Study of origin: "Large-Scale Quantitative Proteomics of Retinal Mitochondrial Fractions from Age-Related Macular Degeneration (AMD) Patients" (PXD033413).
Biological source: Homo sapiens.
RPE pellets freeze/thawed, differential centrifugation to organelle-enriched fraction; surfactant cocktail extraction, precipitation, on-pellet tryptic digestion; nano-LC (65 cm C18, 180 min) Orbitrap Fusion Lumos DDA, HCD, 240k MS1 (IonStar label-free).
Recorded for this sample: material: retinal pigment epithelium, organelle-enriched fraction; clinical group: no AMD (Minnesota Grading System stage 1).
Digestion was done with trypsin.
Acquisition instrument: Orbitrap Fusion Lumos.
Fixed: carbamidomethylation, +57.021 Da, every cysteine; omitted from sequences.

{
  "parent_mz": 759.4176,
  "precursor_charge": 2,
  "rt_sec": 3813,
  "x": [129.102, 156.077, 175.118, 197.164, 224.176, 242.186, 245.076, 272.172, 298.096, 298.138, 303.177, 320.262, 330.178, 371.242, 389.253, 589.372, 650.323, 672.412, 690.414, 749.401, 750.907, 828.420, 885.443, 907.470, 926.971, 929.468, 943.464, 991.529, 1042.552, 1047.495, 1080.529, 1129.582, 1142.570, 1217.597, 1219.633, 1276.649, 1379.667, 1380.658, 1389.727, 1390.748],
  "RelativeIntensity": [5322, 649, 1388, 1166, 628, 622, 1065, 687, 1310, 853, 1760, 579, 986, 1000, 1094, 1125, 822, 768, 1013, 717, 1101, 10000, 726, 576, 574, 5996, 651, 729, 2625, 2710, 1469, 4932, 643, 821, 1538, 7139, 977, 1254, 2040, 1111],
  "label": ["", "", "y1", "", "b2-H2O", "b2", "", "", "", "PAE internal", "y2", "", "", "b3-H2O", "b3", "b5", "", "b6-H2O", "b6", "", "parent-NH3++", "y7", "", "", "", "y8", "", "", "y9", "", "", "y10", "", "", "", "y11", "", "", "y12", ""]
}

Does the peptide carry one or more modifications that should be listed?
No, nothing to report.

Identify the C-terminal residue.
R, that is, arginine.

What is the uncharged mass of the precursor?
1516.821 Da, the result of (m/z minus 1.00728) times 2.

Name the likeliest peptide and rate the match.
KLFSLTPAEVEQR (confident)